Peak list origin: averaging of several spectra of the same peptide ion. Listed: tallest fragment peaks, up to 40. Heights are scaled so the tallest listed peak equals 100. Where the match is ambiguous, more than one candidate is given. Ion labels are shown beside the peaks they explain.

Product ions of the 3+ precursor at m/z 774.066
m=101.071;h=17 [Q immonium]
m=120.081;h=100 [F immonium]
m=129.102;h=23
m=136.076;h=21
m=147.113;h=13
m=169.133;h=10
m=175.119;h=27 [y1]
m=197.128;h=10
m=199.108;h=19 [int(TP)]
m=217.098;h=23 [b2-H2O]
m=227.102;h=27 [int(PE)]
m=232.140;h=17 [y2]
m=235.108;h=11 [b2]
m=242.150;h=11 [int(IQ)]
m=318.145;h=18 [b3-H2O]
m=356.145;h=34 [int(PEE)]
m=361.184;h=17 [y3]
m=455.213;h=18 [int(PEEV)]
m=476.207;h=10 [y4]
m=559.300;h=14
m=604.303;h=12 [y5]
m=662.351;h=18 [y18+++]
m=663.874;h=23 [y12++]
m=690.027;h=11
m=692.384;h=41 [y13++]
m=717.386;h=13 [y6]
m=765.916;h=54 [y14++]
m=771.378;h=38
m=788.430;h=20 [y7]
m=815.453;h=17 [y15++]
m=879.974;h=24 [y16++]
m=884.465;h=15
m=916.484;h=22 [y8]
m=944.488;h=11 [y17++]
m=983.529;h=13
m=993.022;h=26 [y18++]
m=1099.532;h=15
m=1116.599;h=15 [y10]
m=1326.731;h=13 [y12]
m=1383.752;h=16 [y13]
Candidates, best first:
- FSTPEEVFGPLSIQALKDEGR: 0.99
Mods: none
Molecular formula: C104H162N26O34
Matched intensity: 79%
Protein's organism: Escherichia coli

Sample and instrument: Sampled organism(s): Escherichia coli. Peptides were fragmented with HCD.